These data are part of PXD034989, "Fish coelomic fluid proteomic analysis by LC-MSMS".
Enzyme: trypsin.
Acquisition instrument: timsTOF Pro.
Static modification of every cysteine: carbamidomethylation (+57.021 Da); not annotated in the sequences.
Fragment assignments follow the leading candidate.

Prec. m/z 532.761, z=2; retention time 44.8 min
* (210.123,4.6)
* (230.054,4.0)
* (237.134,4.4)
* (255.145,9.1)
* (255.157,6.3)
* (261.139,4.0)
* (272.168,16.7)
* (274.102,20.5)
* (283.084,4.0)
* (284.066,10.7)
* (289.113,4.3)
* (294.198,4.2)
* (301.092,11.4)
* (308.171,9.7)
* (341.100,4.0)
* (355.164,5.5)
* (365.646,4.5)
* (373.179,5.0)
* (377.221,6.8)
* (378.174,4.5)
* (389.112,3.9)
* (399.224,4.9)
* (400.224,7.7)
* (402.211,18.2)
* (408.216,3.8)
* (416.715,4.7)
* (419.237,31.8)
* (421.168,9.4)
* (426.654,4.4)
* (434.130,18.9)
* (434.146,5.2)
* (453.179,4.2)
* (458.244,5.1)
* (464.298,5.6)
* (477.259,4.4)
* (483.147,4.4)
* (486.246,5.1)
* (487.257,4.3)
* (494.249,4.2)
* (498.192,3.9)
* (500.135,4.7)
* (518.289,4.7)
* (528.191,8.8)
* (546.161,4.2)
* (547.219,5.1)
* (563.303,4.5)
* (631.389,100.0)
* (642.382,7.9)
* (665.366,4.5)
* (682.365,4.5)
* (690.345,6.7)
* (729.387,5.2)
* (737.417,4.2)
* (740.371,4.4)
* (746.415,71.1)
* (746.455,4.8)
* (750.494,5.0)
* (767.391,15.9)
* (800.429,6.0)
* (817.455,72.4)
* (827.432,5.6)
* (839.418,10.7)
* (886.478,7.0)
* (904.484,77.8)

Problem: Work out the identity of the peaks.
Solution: y2 272.17, y3 419.24, y5 631.39, y6 746.42, y7 817.46, y8 904.48, b4 434.13, y2-NH3 255.15, y3-NH3 402.21, y6-NH3 729.39, y7-NH3 800.43, y7-H2O^2 400.22, y8-H2O 886.48, b3-H2O 301.09, internal-SAD 274.10, internal-ADVL 399.22

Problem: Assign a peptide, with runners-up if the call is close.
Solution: CSADVLFPR (confident)

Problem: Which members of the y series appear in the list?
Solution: y2, y3, y5, y6, y7 and y8.

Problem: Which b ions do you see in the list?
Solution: b4.